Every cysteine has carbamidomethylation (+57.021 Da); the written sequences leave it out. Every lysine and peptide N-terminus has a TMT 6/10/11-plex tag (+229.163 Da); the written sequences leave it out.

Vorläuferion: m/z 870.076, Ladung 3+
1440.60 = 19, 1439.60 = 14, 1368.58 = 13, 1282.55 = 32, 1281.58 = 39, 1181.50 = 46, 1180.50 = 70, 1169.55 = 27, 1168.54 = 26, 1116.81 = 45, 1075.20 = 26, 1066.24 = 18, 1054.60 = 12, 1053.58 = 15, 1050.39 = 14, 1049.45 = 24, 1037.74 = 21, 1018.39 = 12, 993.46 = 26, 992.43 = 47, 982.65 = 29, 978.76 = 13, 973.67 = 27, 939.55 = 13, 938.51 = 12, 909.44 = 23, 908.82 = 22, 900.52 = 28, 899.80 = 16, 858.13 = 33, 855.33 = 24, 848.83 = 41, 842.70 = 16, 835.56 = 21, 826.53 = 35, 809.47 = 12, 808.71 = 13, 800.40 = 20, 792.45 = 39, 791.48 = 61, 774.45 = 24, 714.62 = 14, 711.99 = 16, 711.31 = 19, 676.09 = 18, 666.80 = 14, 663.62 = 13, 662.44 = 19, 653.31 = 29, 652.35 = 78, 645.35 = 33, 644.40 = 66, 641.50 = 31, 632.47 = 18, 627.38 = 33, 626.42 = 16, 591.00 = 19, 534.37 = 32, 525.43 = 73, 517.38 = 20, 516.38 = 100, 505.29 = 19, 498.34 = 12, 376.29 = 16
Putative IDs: none found

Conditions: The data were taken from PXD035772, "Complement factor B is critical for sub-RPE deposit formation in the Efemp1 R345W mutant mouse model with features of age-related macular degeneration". The sample originates from Mus musculus. Proteins were proteolysed with trypsin. Instrument used: Orbitrap Fusion Lumos. Fragmentation used: CID. MS2 resolution: low (0.5 m/z tolerance).